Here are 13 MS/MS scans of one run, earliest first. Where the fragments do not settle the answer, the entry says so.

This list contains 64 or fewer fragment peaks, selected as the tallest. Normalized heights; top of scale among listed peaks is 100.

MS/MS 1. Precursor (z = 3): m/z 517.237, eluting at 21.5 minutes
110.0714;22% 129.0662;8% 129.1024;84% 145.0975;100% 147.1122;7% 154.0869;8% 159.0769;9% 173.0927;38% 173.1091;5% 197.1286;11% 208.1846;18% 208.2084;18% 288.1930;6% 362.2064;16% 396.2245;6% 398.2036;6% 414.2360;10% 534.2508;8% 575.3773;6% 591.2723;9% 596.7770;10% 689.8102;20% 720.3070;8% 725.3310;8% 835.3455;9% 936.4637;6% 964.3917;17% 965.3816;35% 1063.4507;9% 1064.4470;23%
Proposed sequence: TAGEKVEDEGD(cam)GGTK - 0.60; or TAGEKVEDE(cam)GDGGTK - 0.10
Fragment ions for the first candidate: int(AG) = 129.0662 | y1-18 = 129.1024 | a2 = 145.0975 | y1 = 147.1122 | int(GT) = 159.0769 | b2 = 173.0927 | y4 = 362.2064 | int(GEKV) = 414.2360 | y5 = 534.2508 | y6 = 591.2723 | y7 = 720.3070 | y8 = 835.3455 | y9 = 964.3917 | y10 = 1063.4507

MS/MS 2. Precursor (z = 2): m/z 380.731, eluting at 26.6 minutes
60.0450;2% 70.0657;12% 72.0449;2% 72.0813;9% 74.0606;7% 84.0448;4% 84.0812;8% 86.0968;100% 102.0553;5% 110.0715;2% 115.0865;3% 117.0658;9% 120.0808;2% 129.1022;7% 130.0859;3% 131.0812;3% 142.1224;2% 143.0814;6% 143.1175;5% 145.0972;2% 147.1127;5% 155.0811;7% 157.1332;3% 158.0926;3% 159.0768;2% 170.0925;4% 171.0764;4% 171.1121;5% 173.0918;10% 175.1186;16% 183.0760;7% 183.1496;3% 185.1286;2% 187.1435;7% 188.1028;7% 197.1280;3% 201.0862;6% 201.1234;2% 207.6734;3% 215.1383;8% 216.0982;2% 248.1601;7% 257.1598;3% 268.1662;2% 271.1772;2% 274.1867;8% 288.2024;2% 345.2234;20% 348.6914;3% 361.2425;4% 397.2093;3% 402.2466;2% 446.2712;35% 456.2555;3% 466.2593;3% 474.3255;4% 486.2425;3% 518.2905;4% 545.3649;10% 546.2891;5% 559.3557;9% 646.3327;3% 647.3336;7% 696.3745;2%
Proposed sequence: (cam)-SAALLTK - 0.70
Fragment ions: immonium S = 60.0450 | immonium T = 74.0606 | immonium K-17 = 84.0812 | immonium L/I = 86.0968 | a1 = 117.0658 | y1-18 = 129.1022 | y1-17 = 130.0859 | y1 = 147.1127 | a2 = 188.1028 | b2 = 216.0982 | y2 = 248.1601 | y3 = 361.2425 | y4 = 474.3255 | y5 = 545.3649

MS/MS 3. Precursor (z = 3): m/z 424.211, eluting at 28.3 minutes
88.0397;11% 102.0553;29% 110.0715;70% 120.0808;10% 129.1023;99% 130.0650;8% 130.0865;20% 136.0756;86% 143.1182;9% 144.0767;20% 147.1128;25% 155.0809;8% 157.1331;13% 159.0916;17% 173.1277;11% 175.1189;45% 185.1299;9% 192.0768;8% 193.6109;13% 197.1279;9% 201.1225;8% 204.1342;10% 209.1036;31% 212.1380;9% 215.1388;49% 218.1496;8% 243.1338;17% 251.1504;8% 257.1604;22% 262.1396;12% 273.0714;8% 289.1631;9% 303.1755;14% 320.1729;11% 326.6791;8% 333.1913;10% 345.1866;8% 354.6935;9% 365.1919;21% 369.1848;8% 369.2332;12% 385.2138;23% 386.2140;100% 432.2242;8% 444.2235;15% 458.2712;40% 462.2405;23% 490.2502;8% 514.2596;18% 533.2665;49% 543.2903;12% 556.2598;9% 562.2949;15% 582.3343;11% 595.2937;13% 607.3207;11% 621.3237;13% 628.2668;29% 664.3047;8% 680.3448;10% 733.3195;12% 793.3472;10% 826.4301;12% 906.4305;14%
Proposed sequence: (cam)-VAHIEYDPNR - 0.40; or VAH(cam)IEYDPNR - 0.30
Fragment ions for the first candidate: immonium D = 88.0397 | immonium E = 102.0553 | immonium H = 110.0715 | a1 = 129.1023 | immonium Y = 136.0756 | y1 = 175.1189 | y3^2+ = 193.6109 | y2 = 289.1631 | b3 = 365.1919 | y3-17 = 369.1848 | y3 = 386.2140 | b5 = 607.3207 | y5 = 664.3047 | y6 = 793.3472 | y7 = 906.4305

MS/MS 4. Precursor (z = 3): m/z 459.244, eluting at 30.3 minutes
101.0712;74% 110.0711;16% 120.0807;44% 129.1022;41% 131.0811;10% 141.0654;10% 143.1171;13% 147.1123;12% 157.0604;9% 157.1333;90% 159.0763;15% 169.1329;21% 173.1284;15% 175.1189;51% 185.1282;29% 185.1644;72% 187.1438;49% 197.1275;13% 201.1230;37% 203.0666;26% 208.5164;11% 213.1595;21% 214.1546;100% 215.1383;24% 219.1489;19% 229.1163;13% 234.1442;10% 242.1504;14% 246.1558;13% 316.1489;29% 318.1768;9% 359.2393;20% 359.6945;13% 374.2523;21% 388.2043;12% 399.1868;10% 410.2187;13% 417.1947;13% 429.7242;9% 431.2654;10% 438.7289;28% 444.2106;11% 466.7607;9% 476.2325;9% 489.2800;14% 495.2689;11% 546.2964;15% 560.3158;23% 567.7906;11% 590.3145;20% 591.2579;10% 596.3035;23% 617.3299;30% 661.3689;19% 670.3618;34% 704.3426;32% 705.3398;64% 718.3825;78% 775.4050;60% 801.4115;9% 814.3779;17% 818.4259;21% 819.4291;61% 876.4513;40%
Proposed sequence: ALSDLTGTAD(cam)AKR - 0.30; or ALSD(cam)LTGTADAKR - 0.25; or (cam)-ALSDLTGTADAKR - 0.15
Fragment ions for the first candidate: a2 = 157.1333 | y1 = 175.1189 | b2 = 185.1282 | int(LSD) = 316.1489 | y6^2+ = 359.6945 | y3 = 374.2523 | y7^2+ = 388.2043 | int(SDLT) = 417.1947 | y8-18^2+ = 429.7242 | y8^2+ = 438.7289 | y9^2+ = 495.2689 | y4 = 546.2964 | y11^2+ = 596.3035 | y5 = 617.3299 | y6 = 718.3825 | y7 = 775.4050 | y8 = 876.4513

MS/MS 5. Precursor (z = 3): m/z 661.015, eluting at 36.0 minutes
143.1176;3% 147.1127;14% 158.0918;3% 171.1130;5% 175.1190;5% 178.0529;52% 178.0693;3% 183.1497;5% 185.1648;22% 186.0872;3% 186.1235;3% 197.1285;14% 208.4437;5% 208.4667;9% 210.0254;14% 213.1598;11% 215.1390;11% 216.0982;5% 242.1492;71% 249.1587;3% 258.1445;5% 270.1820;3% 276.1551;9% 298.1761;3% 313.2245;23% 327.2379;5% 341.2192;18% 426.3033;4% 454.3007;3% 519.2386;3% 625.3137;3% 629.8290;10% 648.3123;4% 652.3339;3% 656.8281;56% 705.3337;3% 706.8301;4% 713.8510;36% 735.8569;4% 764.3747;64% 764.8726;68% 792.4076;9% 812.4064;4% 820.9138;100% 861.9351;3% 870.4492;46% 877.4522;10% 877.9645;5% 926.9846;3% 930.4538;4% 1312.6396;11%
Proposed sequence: AGLVLTNPERPINSGE(cam)EK - 0.70
Fragment ions: int(GL-28) = 143.1176 | y1 = 147.1127 | int(GL) = 171.1130 | int(LV-28) = 185.1648 | int(LT-18) = 197.1285 | int(LV) = 213.1598 | int(LT) = 215.1390 | int(TN) = 216.0982 | b3 = 242.1492 | y2-18 = 258.1445 | int(GLV) = 270.1820 | y2 = 276.1551 | a4 = 313.2245 | b4 = 341.2192 | b5 = 454.3007 | y4 = 519.2386 | y11-17^2+ = 648.3123 | y11^2+ = 656.8281 | y12-17^2+ = 705.3337 | y12^2+ = 713.8510 | y13^2+ = 764.3747 | y13^2+ isotope = 764.8726 | y14-17^2+ = 812.4064 | y14^2+ = 820.9138 | y15-17^2+ = 861.9351 | y15^2+ = 870.4492 | y16^2+ = 926.9846 | y8 = 930.4538 | y11 = 1312.6396

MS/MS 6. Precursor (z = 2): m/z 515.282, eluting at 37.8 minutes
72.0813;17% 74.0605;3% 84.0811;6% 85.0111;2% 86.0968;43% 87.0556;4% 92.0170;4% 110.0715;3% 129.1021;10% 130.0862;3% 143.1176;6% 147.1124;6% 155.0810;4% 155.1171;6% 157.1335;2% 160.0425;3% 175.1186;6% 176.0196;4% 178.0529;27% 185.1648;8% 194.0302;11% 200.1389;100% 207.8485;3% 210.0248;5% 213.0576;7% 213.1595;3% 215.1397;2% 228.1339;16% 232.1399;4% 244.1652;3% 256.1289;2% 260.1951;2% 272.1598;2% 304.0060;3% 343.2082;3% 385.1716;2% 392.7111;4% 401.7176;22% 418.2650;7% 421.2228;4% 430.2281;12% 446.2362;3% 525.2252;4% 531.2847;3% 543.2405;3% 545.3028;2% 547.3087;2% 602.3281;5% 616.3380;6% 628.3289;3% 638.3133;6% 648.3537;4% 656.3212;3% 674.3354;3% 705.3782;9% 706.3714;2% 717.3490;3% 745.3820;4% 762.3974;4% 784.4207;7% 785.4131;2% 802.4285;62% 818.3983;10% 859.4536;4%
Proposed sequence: unassigned

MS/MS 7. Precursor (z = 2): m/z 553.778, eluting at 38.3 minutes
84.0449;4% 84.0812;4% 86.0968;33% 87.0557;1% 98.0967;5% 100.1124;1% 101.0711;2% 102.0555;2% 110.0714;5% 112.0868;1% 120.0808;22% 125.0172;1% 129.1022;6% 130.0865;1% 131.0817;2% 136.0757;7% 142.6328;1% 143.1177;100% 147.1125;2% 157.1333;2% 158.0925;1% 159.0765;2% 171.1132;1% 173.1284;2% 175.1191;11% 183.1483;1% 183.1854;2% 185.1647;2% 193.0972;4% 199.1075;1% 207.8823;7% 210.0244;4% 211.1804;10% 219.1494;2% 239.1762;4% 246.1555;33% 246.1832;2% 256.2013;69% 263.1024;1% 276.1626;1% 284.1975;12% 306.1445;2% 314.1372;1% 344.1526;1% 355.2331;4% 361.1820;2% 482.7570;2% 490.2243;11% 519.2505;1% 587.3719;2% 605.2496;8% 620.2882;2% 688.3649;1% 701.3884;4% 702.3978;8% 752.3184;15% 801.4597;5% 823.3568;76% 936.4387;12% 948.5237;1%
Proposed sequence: (cam)-LIAFDEDAR - 0.85
Formula: C48H75N13O17; Calculated mass: 1105.5404 Da; Share of listed intensity explained: 79%; Backbone bonds with an ion: 8 of 8; Species: Amycolatopsis mediterranei; Order taken from the database: none
Fragment ions: immonium E-18 = 84.0449 | immonium L/I = 86.0968 | immonium E = 102.0555 | immonium R-17 = 112.0868 | immonium F = 120.0808 | a1 = 143.1177 | y1-17 = 158.0925 | b1 = 171.1132 | y1 = 175.1191 | y2 = 246.1555 | a2 = 256.2013 | int(FD) = 263.1024 | b2 = 284.1975 | y3-17 = 344.1526 | b3 = 355.2331 | y3 = 361.1820 | y4 = 490.2243 | y5 = 605.2496 | y6 = 752.3184 | y7 = 823.3568 | y8 = 936.4387

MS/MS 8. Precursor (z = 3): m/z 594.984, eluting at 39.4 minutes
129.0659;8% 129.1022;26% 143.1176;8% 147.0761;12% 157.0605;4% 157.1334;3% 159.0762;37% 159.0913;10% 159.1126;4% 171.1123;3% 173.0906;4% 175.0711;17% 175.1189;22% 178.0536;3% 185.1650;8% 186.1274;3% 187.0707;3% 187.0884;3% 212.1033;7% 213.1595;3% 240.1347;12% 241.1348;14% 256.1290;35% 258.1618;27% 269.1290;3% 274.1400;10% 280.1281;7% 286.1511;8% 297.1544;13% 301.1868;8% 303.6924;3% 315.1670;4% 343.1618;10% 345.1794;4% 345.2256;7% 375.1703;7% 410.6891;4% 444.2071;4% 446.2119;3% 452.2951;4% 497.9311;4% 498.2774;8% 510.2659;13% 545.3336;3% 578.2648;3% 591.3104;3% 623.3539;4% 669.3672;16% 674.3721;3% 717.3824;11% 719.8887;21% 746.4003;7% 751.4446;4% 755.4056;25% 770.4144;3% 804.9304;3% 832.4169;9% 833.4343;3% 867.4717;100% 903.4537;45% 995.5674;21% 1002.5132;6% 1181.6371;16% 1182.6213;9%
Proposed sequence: SSVATGVE(cam)KPFLTAYR - 0.90
Formula: C80H127N21O25; Calculated mass: 1781.9312 Da; Share of listed intensity explained: 60%; Backbone bonds with an ion: 11 of 15; Species: Amycolatopsis mediterranei; Order taken from the database: G6-V7, T13-Y15
Fragment ions: int(VA-28) = 143.1176 | a2 = 147.0761 | b2-18 = 157.0605 | int(TG) = 159.0762 | int(VA) = 171.1123 | int(AT) = 173.0906 | b2 = 175.0711 | y1 = 175.1189 | b3-18 = 256.1290 | b3 = 274.1400 | int(E(cam)K-18) = 297.1544 | int(E(cam)K) = 315.1670 | int(GVE(cam)) = 343.1618 | b4 = 345.1794 | int(TGVE(cam)) = 444.2071 | y8^2+ = 498.2774 | y4 = 510.2659 | y9^2+ = 591.3104 | y5 = 623.3539 | y11^2+ = 669.3672 | y12^2+ = 719.8887 | y13-18^2+ = 746.4003 | y13^2+ = 755.4056 | y6 = 770.4144 | b15^2+ = 804.9304 | y7 = 867.4717 | y8 = 995.5674 | y9 = 1181.6371

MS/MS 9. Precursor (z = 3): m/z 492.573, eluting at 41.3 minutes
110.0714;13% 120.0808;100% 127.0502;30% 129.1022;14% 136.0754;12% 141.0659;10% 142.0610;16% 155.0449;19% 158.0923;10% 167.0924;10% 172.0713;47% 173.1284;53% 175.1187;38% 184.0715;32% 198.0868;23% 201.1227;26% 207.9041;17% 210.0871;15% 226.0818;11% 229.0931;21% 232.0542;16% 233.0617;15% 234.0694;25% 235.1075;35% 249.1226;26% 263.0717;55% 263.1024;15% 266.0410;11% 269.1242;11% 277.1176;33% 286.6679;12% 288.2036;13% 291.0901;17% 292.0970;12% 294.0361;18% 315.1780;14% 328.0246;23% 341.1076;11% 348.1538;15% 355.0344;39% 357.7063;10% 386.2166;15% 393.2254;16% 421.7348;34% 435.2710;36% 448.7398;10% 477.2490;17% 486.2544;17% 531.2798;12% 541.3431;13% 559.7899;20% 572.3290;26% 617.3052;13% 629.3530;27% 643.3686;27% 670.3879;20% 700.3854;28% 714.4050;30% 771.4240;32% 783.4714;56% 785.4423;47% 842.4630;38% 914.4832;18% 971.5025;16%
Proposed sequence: GNADFE(cam)AAAHFIR - 0.40; or GNADFEAAAH(cam)FIR - 0.30
Fragment ions for the first candidate: immonium H = 110.0714 | immonium F = 120.0808 | b2-17 = 155.0449 | y1-17 = 158.0923 | b2 = 172.0713 | y1 = 175.1187 | b3-17 = 226.0818 | y4^2+ = 286.6679 | y2 = 288.2036 | b4-17 = 341.1076 | y6^2+ = 357.7063 | y7^2+ = 393.2254 | y3 = 435.2710 | y8-18^2+ = 477.2490 | y8^2+ = 486.2544 | y9^2+ = 559.7899 | y4 = 572.3290 | y10^2+ = 617.3052 | y5 = 643.3686 | y6 = 714.4050 | y7 = 785.4423 | y8 = 971.5025

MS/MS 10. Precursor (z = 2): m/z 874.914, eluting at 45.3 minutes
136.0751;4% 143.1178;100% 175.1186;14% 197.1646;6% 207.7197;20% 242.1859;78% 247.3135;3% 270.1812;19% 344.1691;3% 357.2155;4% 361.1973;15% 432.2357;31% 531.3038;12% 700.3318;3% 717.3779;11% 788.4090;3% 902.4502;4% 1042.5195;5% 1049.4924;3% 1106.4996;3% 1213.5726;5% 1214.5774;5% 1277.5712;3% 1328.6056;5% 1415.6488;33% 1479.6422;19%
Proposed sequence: (cam)-IVSDGNGM(ox)NAWVAWR - 0.70
Fragment ions: a1 = 143.1178 | y1 = 175.1186 | a2 = 242.1859 | b2 = 270.1812 | y2-17 = 344.1691 | b3 = 357.2155 | y2 = 361.1973 | y3 = 432.2357 | y4 = 531.3038 | b7 = 700.3318 | y5 = 717.3779 | y6 = 788.4090 | y7 = 902.4502 | y9-64 = 1042.5195 | y8 = 1049.4924 | y9 = 1106.4996 | y11 = 1277.5712 | y12-64 = 1328.6056 | y13-64 = 1415.6488 | y13 = 1479.6422

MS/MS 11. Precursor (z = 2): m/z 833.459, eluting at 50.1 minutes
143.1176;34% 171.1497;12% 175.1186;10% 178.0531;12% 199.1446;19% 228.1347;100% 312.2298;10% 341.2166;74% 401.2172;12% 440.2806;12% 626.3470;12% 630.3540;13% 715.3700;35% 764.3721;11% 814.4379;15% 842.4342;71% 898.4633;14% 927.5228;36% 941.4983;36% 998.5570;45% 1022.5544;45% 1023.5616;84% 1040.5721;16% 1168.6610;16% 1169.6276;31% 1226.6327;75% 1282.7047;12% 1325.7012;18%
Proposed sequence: (cam)-LGLVGEVVPDAELAAR - 0.70
Fragment ions: a1 = 143.1176 | int(VV-28) = 171.1497 | y1 = 175.1186 | int(VV) = 199.1446 | b2 = 228.1347 | b3 = 341.2166 | b4 = 440.2806 | b6 = 626.3470 | y6 = 630.3540 | y8 = 842.4342 | y9 = 941.4983 | y10-18 = 1022.5544 | y10 = 1040.5721 | y11 = 1169.6276 | y12 = 1226.6327 | y13 = 1325.7012

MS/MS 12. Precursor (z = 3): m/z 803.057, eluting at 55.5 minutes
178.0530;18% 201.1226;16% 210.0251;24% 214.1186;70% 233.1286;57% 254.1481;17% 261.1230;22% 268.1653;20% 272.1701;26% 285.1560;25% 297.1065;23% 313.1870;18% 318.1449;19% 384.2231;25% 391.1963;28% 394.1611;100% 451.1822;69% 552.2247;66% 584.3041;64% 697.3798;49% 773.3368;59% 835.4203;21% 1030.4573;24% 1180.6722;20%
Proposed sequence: AAAVAAEISSIPGVTSSEDVTGPYD - 0.90
Formula: C103H163N25O41; Calculated mass: 2406.1438 Da; Share of listed intensity explained: 67%; Backbone bonds with an ion: 8 of 24; Species: Amycolatopsis mediterranei; Cleavage: one end was not made by the enzyme; Order taken from the database: A6-E7, I8-V20, Y24-D25
Fragment ions: int(IS) = 201.1226 | b3 = 214.1186 | int(PY-28) = 233.1286 | int(PGV) = 254.1481 | int(PY) = 261.1230 | int(IPG) = 268.1653 | y2 = 297.1065 | b4 = 313.1870 | int(GPY) = 318.1449 | b5 = 384.2231 | y3 = 394.1611 | y4 = 451.1822 | y5 = 552.2247 | b7 = 584.3041

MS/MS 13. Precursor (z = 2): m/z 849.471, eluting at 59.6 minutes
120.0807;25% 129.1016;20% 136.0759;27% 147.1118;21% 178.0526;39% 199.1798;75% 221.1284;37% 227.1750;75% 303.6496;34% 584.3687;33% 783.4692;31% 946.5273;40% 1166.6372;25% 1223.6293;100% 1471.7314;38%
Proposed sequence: IITFGGYYAQGGPLLK - 0.90
Formula: C82H124N18O21; Calculated mass: 1696.9188 Da; Share of listed intensity explained: 82%; Backbone bonds with an ion: 7 of 15; Species: Amycolatopsis mediterranei; Cleavage: one end was not made by the enzyme; Order taken from the database: T3-F4, G6-Y7, A9-Q10, G11-L15
Fragment ions: immonium F = 120.0807 | y1-18 = 129.1016 | immonium Y = 136.0759 | y1 = 147.1118 | a2 = 199.1798 | b2 = 227.1750 | y6 = 584.3687 | y8 = 783.4692 | y9 = 946.5273 | y11 = 1166.6372 | y12 = 1223.6293 | y14 = 1471.7314

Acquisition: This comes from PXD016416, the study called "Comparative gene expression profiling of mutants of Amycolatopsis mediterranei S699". Derived from Amycolatopsis mediterranei S699. Experimental condition: material: cells. The digesting enzyme was trypsin. Measurements were performed with Q Exactive as the instrument.